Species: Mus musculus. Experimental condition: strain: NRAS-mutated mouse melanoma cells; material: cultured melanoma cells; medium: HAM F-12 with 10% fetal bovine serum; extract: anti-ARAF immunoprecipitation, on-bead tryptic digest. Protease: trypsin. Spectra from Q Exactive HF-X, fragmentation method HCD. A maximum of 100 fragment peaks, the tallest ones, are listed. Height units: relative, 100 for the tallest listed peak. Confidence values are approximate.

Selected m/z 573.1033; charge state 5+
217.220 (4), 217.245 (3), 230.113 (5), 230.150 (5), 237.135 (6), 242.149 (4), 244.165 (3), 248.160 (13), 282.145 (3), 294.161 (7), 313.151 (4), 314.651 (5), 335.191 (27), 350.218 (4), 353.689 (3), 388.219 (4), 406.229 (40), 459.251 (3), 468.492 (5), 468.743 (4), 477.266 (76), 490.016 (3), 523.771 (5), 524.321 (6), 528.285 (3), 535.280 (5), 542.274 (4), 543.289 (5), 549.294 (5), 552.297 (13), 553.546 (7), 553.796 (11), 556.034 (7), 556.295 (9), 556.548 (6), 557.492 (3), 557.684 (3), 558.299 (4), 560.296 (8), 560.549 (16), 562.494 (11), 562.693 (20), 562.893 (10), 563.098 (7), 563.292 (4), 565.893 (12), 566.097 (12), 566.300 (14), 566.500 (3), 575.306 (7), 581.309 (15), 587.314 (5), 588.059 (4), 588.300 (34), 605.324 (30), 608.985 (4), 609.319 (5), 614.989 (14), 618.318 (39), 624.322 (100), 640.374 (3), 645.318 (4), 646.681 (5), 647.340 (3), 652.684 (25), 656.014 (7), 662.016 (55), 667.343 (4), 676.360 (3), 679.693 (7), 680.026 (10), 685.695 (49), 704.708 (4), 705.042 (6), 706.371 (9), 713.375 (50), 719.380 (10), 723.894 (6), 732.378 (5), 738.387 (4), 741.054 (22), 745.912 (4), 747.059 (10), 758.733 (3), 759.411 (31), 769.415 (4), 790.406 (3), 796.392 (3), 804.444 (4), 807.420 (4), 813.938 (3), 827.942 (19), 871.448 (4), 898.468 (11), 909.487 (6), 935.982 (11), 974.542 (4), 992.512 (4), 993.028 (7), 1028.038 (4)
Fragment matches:
y2 +TK	248.160
y3 +S	335.191
y4 +A	406.229
y5 +A	477.266
y6 +Q	605.324
y7 +T	706.371
y7++	353.689
y8 +T	807.420
b2 +LQ	242.149
b5 +RLE	640.374
b6 +E	769.415
b7 +E	898.468
b12++	723.894
b13++ +A	759.411
b14++ +H	827.942
b14+++	552.297
b15++ +S	871.448
b15+++	581.309
b16++ +E	935.982
b16+++	624.322
b17++ +I	992.512
b17+++	662.016
b18++ +A	1028.038
b18+++	685.695
b19+++ +T	719.380
y2-H2O	230.150
y4-H2O	388.219
y5-H2O	459.251
y6-H2O	587.314
y6-NH3	588.300
y6-H2O++	294.161
internal-TQ	230.113
Ranking:
- LQRLEEEHRAALAHSEIATTQAASTK, firm
PTMs: none; Elemental formula: C120H201N39O42; Calculated monoisotopic mass: 2860.4791 Da; Precursor error: +0.3 ppm; Intensity explained: 54%; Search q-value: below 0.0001; Source protein: Plectin (Plec, Q9QXS1); Position in protein: 2743-2768; Organism: Mus musculus; Measured neutral mass: 2860.480 Da; Order taken from the database: L1-Q2, R3-E5, H8-L12, T25-K26